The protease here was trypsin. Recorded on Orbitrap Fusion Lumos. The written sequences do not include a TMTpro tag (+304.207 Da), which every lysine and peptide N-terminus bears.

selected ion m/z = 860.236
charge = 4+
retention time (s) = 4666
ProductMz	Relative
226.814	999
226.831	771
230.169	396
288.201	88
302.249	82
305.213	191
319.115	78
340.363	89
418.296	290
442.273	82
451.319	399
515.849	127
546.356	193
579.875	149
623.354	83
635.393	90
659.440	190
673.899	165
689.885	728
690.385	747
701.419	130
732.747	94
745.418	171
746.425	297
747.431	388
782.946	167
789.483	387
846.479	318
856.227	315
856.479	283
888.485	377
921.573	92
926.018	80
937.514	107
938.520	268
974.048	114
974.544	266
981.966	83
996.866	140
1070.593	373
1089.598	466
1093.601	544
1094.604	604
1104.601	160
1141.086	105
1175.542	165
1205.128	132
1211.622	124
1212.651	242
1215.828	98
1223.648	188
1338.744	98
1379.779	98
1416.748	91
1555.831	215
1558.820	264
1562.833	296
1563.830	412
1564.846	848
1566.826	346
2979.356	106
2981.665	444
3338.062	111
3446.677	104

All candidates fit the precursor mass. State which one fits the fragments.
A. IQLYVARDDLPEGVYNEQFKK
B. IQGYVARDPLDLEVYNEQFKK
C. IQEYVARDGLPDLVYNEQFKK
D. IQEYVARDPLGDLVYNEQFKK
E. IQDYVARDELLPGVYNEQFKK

Option A.

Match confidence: 0.99
Ion assignments:
m/z 305.21: whole tag
m/z 418.30: b1
m/z 451.32: y1
m/z 515.85: y3++
m/z 546.36: b2
m/z 579.88: y4++
m/z 635.39: y5-H2O++
m/z 659.44: b3
m/z 689.89: b9++
m/z 690.39: b9++ isotope
m/z 701.42: y6++
m/z 746.43: b10++
m/z 782.95: y7++
m/z 921.57: b5
m/z 937.51: b14++
m/z 974.05: y11++
m/z 1223.65: y15++